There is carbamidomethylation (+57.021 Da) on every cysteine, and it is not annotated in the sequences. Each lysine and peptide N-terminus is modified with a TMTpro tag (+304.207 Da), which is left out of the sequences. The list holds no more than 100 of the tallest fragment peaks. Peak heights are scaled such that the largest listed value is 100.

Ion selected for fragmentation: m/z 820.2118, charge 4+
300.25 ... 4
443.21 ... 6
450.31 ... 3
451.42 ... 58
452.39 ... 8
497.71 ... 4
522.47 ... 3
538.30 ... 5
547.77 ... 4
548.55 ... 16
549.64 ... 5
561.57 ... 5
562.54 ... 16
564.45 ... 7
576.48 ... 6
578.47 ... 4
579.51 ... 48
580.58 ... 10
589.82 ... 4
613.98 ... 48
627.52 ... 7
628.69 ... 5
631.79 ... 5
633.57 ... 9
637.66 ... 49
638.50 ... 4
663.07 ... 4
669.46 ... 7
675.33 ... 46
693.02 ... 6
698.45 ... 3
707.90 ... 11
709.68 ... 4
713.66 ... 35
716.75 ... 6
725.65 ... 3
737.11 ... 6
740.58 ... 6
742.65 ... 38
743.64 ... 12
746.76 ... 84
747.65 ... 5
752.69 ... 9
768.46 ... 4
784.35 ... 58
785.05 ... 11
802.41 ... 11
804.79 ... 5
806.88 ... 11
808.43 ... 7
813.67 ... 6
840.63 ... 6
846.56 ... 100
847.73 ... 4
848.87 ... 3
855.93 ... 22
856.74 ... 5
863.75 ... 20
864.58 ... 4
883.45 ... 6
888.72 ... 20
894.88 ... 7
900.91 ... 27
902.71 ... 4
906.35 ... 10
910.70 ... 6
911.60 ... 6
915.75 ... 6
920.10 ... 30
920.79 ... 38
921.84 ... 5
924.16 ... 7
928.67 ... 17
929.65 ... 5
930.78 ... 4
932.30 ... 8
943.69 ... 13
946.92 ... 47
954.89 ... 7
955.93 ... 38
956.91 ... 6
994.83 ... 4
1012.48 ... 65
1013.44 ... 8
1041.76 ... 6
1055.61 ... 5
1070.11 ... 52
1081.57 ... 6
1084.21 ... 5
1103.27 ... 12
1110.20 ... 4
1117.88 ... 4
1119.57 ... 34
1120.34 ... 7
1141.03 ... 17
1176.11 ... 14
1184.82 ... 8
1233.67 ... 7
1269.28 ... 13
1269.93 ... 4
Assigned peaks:
451.42	y(1)
579.51	y(2)
742.65	y(3)
813.67	y(4)
928.67	y(5)
1041.76	y(6)
806.88	b(8)^2
863.75	b(9)^2
920.10	b(10)^2
955.93	b(11)^2
1119.57	b(14)^2
1176.11	b(15)^2
1012.48	y(15)^2 or b(12)^2
580.58	y(2) iso1
743.64	y(3) iso1
929.65	y(5) iso1
Plausible peptides:
1. M(ox)KELEENLNIAIDVIDAYQK [99%]
Modified residues: oxidation on M1; Elemental formula: C127[13C]21H244N28[15N]6O45S; Matched intensity: 28%; Backbone bonds with an ion: 10 of 19; Source protein: Ataxin-10 (ATXN10, Q9UBB4); Position in protein: 190-209; Species: Homo sapiens; Observed mass: 3276.818 Da; Order not shown by the fragments: M1-L8, I12-V14

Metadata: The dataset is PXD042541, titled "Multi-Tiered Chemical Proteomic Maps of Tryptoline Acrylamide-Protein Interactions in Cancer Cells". Taxonomy: Homo sapiens. Conditions of this sample: strain: Ramos; material: cells. Protease: trypsin. The fragments were produced by CID. Fragment m/z values are accurate only to about 0.5.